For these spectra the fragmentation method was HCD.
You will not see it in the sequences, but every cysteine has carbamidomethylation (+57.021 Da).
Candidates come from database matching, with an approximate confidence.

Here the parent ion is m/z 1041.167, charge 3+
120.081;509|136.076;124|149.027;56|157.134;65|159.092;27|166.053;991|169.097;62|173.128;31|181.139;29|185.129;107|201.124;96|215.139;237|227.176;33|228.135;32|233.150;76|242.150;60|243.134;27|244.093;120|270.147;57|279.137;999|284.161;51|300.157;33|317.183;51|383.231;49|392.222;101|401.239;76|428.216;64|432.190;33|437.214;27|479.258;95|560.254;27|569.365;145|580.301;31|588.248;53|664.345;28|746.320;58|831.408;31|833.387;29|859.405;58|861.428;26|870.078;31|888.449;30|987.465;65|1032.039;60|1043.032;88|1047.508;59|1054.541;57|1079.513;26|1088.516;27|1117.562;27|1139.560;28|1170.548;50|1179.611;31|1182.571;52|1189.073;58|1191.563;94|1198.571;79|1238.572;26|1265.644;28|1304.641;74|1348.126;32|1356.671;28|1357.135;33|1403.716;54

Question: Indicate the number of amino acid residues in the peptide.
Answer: Residues: 30.

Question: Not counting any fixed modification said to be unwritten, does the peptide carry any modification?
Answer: Yes. Present: oxidation on M30.

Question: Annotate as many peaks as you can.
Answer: 166.053: y1+ +M[Oxidation], 279.137: y2+ +L, 392.222: y3+ +L, 479.258: y4+ +S, 580.301: y5+ +T, 185.129: b2+ +LA, 300.157: b3+ +D, 428.216: b4+ +Q, 588.248: b5+ +C, 746.320: b7+ +TG, 859.405: b8+ +L, 987.465: b9+ +Q, 1191.563: b11+ +GF, 1304.641: b12+ +L, 1403.716: b13+ +V, 215.139: y2-CH4SO+, 1182.571: y13-H2O+, 1179.611: y23-H2O++, 1088.516: b21-H2O++, 1189.073: b24-H2O++, 1357.135: b27-NH3++, 157.134: a2+, 560.254: a5+, 831.408: a8+, 173.128: internal SL-CO, 201.124: internal SL, 227.176: internal LL, 242.150: internal LQ, 244.093: internal DQ, 120.081: immonium F

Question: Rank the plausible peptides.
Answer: LADQCTGLQGFLVFHSFGGGTGSGFTSLLM[Oxidation] - 99%

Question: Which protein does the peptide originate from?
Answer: Tubulin alpha-1A chain (TUBA1A, Q71U36), residues 125 to 154 (shared; other genes: 2).

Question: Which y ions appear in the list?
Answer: y1, y2, y3, y4 and y5.

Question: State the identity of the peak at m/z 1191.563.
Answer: The ion b11+ accounts for m/z 1191.563: the first 11 residues (LADQCTGLQGF), charge 1+.